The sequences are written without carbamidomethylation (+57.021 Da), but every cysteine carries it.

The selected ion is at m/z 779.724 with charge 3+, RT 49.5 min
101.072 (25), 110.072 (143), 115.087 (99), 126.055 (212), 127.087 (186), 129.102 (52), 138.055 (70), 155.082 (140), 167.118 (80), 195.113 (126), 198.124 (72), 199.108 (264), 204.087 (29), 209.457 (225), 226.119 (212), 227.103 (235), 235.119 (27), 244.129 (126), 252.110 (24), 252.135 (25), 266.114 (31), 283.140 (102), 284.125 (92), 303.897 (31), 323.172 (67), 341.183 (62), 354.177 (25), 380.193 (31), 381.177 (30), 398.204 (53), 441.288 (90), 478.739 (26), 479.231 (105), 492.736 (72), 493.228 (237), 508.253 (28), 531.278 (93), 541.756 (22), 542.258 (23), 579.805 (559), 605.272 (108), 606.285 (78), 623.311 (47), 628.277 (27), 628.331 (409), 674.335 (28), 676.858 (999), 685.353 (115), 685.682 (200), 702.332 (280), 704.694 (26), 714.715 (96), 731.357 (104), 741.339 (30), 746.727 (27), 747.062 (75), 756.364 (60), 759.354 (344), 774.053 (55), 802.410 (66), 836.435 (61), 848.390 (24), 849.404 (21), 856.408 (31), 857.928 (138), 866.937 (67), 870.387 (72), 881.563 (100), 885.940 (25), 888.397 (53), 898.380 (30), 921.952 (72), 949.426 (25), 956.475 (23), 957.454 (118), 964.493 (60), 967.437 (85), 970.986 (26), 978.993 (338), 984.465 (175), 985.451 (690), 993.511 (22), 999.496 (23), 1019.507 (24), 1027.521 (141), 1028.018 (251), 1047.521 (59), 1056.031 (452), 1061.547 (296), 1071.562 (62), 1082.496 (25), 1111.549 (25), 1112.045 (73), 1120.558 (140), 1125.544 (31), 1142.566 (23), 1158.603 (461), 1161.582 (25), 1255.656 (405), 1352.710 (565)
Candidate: PQ(+0.98)GPPQQGGHPPPPQGRPQGPPQ
Match confidence: 99%
Lower-ranked matches: n/a
Modifications: deamidation on Q2 | Intensity explained: 75% | Cleavages seen: 17 of 22 | Protein: Salivary acidic proline-rich phosphoprotein 1/2 (PRH1, P02810) | Measured neutral mass: 2336.150 Da | Order not fixed by the main ion series: P5-Q6, G16-R17, P18-Q19, P22-Q23
Labelled peaks: 676.858: y(13)^2 | 985.451: b(10) | 1352.710: y(13) | 579.805: y(11)^2 | 1158.603: y(11) | 1056.031: y(21)^2 | 628.331: y(12)^2 | 1255.656: y(12) | 978.993: y(19)^2 | 1061.547: y(10) | 199.108: a(2) | 1028.018: y(20)^2+i | 493.228: b(10)^2 | 227.103: b(2) | 226.119: y(2)-18 | 685.682: y(20)^3+i | 127.087: int(GP-28) | 110.072: imm. H | 1027.521: y(20)^2 | 155.082: int(GP) | 1120.558: y(22)^2 | 857.928: b(17)^2 | 195.113: int(PP) | 244.129: y(2) | 957.454: a(10) | 685.353: y(20)^3 | 283.140: int(PQG) | 531.278: y(10)^2 | 284.125: b(3) | 967.437: b(10)-18 | 167.118: int(PP-28) | 606.285: b(6) | 1112.045: y(22)-17^2 | 921.952: y(18)-17^2 | 323.172: y(3)-18 | 802.410: y(16)^2 | 341.183: y(3) | 836.435: y(8) | 964.493: y(9) | 1047.521: b(21)^2 | 774.053: p-17^3 | 398.204: y(4) | 623.311: y(6) | 380.193: y(4)-18 | 266.114: b(3)-18 | 381.177: b(4) | 508.253: int(PPQQG) | 235.119: int(HP) | 252.135: int(GPP) | 1082.496: b(11) | 101.072: imm. Q | 354.177: int(PQQ) | 848.390: b(9) | 252.110: int(GGH) | 542.258: b(11)^2+i | 541.756: b(11)^2 | 849.404: b(17)-17^2

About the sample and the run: The specimen is from Homo sapiens. Sample conditions: material: stimulated saliva; extract: LysC and trypsin digest; method: nano-LC C18 reversed phase, Q Exactive HF, top12 DDA HCD. How were the ions fragmented? By HCD.